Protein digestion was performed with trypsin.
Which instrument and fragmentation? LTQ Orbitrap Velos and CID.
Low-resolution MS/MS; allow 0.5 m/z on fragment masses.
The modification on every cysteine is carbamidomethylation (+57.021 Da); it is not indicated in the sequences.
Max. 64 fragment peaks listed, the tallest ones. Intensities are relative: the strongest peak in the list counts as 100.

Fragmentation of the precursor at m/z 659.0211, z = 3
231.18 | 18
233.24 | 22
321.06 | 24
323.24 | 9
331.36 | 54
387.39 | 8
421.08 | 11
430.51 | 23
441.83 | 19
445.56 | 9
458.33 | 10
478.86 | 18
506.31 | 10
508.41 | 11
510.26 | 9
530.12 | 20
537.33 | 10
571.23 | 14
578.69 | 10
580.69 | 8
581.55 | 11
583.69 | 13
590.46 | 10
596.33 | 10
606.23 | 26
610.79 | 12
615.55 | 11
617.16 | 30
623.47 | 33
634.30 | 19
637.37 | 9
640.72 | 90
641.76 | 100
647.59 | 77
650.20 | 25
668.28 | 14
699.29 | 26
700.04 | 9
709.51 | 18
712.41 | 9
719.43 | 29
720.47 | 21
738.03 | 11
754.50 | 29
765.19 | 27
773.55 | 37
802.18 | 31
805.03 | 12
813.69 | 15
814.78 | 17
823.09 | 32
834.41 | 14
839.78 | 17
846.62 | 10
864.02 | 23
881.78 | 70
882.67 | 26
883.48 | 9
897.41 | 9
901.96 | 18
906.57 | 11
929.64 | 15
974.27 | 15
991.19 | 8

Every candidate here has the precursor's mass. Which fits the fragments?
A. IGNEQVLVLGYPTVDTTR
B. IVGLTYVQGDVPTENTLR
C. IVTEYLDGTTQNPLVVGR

The answer is IVTEYLDGTTQNPLVVGR, option C. Tally of matched b and y ions: 3 for A, 4 for B and 12 for C.

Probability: 99%
Peak labels:
y6²⁺	321.06
y3	331.36
y4	430.51
y6	640.72
b6	719.43
y7	754.50
b14²⁺	773.55
b15²⁺	823.09
b7	834.41
y16²⁺	881.78